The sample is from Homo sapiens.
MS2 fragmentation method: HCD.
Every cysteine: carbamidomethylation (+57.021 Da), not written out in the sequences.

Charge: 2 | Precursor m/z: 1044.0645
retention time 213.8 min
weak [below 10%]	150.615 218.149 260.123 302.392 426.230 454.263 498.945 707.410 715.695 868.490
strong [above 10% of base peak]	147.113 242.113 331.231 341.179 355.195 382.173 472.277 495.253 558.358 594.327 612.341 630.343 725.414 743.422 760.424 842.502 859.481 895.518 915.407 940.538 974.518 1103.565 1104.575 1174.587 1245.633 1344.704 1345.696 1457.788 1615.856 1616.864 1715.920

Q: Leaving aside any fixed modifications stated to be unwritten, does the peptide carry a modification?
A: Modifications to report: none.

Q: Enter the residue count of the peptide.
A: Its length is 21 residues.

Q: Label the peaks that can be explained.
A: 147.11 [y1 +K], 218.15 [y2 +A], 331.23 [y3 +I], 558.36 [y5 +NI], 760.42 [y7 +SD], 859.48 [y8 +V], 974.52 [y9 +D], 1103.57 [y10 +E], 1174.59 [y11 +A], 1245.63 [y12 +A], 1344.70 [y13 +V], 1457.79 [y14 +L], 1615.86 [y16 +SA], 260.12 [b3 +AST], 472.28 [b5 +IV], 630.34 [b7 +SA], 743.42 [b8 +L], 842.50 [b9 +V], 242.11 [b3-H2O], 355.20 [b4-H2O], 454.26 [b5-H2O], 612.34 [b7-H2O], 725.41 [b8-H2O], 895.52 [b10-H2O], 1345.70 [y13 iso1]

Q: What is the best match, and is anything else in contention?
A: ASTIVSALVAAEDVSDNIIAK - firm

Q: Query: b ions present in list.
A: b3, b5, b7, b8 and b9.

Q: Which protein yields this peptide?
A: HEAT repeat-containing protein 1 (HEATR1, Q9H583), residues 221 to 241.

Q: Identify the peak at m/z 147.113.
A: m/z 147.113 is identified as y1, representing the last residue (K), charge 1+.